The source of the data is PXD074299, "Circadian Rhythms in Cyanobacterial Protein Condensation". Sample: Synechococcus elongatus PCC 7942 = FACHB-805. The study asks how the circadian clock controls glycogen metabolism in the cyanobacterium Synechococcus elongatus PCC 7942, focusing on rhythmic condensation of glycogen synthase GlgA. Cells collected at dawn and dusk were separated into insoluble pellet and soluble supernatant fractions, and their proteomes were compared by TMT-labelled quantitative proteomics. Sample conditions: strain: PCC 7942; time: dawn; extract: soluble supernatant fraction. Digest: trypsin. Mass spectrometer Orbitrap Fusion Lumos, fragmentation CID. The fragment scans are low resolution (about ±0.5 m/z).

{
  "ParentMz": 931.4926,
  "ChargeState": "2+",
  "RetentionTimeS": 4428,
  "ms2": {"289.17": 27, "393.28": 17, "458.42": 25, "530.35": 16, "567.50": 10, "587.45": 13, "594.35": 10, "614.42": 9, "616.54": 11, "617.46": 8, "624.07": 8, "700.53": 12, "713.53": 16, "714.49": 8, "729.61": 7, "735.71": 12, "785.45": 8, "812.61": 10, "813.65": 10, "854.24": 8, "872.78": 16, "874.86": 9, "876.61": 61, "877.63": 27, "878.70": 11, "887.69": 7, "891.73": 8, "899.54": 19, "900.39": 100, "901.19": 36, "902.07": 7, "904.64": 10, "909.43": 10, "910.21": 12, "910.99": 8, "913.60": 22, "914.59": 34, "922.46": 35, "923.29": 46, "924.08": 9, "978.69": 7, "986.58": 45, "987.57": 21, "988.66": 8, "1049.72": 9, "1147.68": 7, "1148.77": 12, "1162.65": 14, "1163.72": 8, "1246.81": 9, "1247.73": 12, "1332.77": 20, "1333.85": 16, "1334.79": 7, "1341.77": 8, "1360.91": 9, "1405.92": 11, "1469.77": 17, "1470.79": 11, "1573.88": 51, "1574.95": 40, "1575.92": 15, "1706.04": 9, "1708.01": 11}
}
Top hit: [TMT6plex]-YHGLGNDFILVDNR
Confidence in the match: 0.99
Other candidates: n/a
PTMs: a TMT 6/10/11-plex tag on the N-terminus; Chemical formula: C81[13C]4H129N22[15N]O24; Theoretical neutral mass: 1860.9685 Da; Mass error: +1.1 ppm; Share of listed intensity explained: 46%; Cleavages seen: 8 of 13; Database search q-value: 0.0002; Order not shown by the fragments: G5-D7, L10-D12, N13-R14
Labelled peaks:
y2 289.17
b1 393.28
b2 530.35
b8++ 567.50
b3 587.45
y5 616.54
b9++ 624.07
b4 700.53
y13++ 735.71
y7 876.61
y7 isotope 877.63
p-H2O++ 922.46
b7 986.58
b7 isotope 987.57
y10 1162.65
y10 isotope 1163.72
b9 1246.81
y12 1332.77
y12 isotope 1333.85
b10-H2O 1341.77
y13 1469.77
y13 isotope 1470.79
b12 1573.88
b12 isotope 1574.95